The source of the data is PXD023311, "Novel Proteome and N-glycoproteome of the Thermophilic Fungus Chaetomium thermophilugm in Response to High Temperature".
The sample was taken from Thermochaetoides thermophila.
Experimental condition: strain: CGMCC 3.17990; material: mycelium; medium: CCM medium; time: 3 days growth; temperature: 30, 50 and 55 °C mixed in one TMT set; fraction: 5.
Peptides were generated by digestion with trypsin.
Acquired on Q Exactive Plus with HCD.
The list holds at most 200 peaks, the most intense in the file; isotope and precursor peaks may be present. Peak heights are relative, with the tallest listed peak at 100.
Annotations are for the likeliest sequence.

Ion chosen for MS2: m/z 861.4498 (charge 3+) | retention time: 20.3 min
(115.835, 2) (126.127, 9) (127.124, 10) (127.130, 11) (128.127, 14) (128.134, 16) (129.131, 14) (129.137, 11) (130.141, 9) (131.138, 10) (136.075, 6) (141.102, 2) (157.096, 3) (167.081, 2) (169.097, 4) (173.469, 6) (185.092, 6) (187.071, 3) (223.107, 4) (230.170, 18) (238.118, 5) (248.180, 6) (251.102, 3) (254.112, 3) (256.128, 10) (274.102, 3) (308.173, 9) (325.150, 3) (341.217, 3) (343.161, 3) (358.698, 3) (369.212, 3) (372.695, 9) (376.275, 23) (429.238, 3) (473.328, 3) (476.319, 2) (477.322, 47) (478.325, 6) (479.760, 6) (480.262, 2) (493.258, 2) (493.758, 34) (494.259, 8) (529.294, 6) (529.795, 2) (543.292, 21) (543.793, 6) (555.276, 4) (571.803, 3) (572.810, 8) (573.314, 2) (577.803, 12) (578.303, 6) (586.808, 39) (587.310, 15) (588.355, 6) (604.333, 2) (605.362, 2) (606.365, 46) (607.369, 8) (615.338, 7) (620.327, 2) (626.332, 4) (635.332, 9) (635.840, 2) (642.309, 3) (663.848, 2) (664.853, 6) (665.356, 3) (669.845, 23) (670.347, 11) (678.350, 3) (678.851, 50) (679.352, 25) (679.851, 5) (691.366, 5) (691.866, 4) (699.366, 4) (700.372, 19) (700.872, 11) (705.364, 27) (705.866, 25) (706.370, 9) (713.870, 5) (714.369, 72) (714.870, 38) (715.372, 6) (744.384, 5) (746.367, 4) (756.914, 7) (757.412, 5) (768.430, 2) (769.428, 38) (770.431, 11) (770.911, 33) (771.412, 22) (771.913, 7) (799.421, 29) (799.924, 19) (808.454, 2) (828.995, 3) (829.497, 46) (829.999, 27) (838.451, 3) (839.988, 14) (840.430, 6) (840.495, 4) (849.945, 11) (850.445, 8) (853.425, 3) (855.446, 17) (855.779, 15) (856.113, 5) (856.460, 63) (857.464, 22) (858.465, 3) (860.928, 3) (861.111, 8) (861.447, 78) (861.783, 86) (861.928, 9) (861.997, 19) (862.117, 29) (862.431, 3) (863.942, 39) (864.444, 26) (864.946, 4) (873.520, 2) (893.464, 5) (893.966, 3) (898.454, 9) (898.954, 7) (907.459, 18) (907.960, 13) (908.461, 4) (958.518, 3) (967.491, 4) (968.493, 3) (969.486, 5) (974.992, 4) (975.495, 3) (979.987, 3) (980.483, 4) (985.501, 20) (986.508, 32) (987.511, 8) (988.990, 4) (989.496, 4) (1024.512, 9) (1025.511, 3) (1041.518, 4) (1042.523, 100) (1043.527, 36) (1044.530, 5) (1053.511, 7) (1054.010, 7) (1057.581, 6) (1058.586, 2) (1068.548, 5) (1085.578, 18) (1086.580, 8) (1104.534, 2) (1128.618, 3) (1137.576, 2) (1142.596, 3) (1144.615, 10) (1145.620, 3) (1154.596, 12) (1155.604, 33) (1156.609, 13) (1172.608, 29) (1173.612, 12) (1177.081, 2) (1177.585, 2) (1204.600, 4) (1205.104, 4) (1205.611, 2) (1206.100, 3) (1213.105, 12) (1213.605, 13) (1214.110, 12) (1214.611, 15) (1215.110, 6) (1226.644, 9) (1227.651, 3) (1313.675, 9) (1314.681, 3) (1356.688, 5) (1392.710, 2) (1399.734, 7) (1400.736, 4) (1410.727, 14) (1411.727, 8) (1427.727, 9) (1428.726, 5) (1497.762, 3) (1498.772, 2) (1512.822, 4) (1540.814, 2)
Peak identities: 126.13 -> reporter, 127.12 -> reporter, 127.13 -> reporter, 128.13 -> reporter, 128.13 -> reporter, 129.13 -> reporter, 129.14 -> reporter, 130.14 -> reporter, 131.14 -> reporter, 136.08 -> imm. Y, 157.10 -> int(SP-CO), 167.08 -> int(SP-H2O), 185.09 -> int(SP), 187.07 -> int(GE), 223.11 -> int(SY-CO), 230.17 -> tag ion, 238.12 -> int(PSA-H2O), 251.10 -> int(SY), 256.13 -> int(PSA), 274.10 -> int(GES), 308.17 -> b3++, 343.16 -> int(SPSA), 369.21 -> int(PSAL), 372.70 -> b4++, 376.28 -> y1+, 429.24 -> b5++, 477.32 -> y2+, 478.33 -> y2+ 13C, 493.26 -> y6++, 493.76 -> b6++, 494.26 -> b6++ 13C, 543.29 -> b7++, 543.79 -> b7++ 13C, 555.28 -> int(PSALGE), 577.80 -> b8-H2O++, 578.30 -> b8-H2O++ 13C, 586.81 -> b8++, 587.31 -> b8++ 13C, 588.36 -> y3-H2O+, 606.37 -> y3+, 607.37 -> y3+ 13C, 615.34 -> b3+, 626.33 -> b9-H2O++, 635.33 -> b9++, 669.85 -> b10-H2O++, 670.35 -> b10-H2O++ 13C, 678.85 -> b10++, 679.35 -> b10++ 13C, 679.85 -> b10++ 13C2, 705.36 -> b11-H2O++, 705.87 -> b11-H2O++ 13C, 706.37 -> b11-H2O++ 13C2, 714.37 -> b11++, 714.87 -> b11++ 13C, 715.37 -> b11++ 13C2, 744.38 -> b4+, 769.43 -> y4+, 770.43 -> y4+ 13C, 770.91 -> b12++, 771.41 -> b12++ 13C, 771.91 -> b12++ 13C2, 799.42 -> b13++, 799.92 -> b13++ 13C, 838.45 -> y5-H2O+, 855.45 -> p-H2O+++, 855.78 -> p-H2O+++ 13C, 856.11 -> p-H2O+++ 13C2, 856.46 -> y5+, 857.46 -> y5+ 13C, 858.47 -> y5+ 13C2, 861.45 -> p+++, 861.78 -> p+++ 13C, 862.12 -> p+++ 13C2, 863.94 -> b14++, 864.44 -> b14++ 13C, 864.95 -> b14++ 13C2, 898.45 -> b15-H2O++, 898.95 -> b15-H2O++ 13C, 907.46 -> b15++, 907.96 -> b15++ 13C, 908.46 -> b15++ 13C2, 958.52 -> a6+, 967.49 -> y6-H2O+, 968.49 -> y6-H2O+ 13C, 969.49 -> b6-NH3+, 979.99 -> b16-H2O++, 980.48 -> b16-NH3++, 985.50 -> y6+, 986.51 -> b6+, 987.51 -> b6+ 13C, 988.99 -> b16++, 989.50 -> b16++ 13C, 1024.51 -> y7-H2O+, 1025.51 -> y7-H2O+ 13C, 1042.52 -> y7+, 1043.53 -> y7+ 13C, 1044.53 -> y7+ 13C2, 1053.51 -> b17++, 1054.01 -> b17++ 13C, 1057.58 -> a7+, 1058.59 -> a7+ 13C, 1068.55 -> b7-NH3+, 1085.58 -> b7+, 1086.58 -> b7+ 13C, 1144.62 -> a8+, 1145.62 -> a8+ 13C, 1154.60 -> b8-H2O+, 1155.60 -> y8+, 1156.61 -> y8+ 13C, 1172.61 -> b8+, 1173.61 -> b8+ 13C, 1226.64 -> y9+, 1227.65 -> y9+ 13C, 1313.68 -> y10+, 1314.68 -> y10+ 13C, 1356.69 -> b10+, 1392.71 -> y11-H2O+, 1399.73 -> a11+, 1400.74 -> a11+ 13C, 1410.73 -> y11+, 1411.73 -> y11+ 13C, 1427.73 -> b11+, 1428.73 -> b11+ 13C, 1497.76 -> y12+, 1498.77 -> y12+ 13C, 1512.82 -> a12+, 1540.81 -> b12+
Sequences that fit:
#1 [TMT6plex]-NRDEIEVSPSALGESYETK[TMT6plex]: high
PTMs: a TMT 6/10/11-plex tag on the N-terminus and a TMT 6/10/11-plex tag on K19; Formula: C105[13C]8H182N26[15N]2O40; Intensity explained: 81%; Backbone bonds with an ion: 16 of 18; Protein match: Acireductone dioxygenase (ADI1, G0S532); Location: 55-73; Species: Chaetomium thermophilum; Observed mass: 2581.328 Da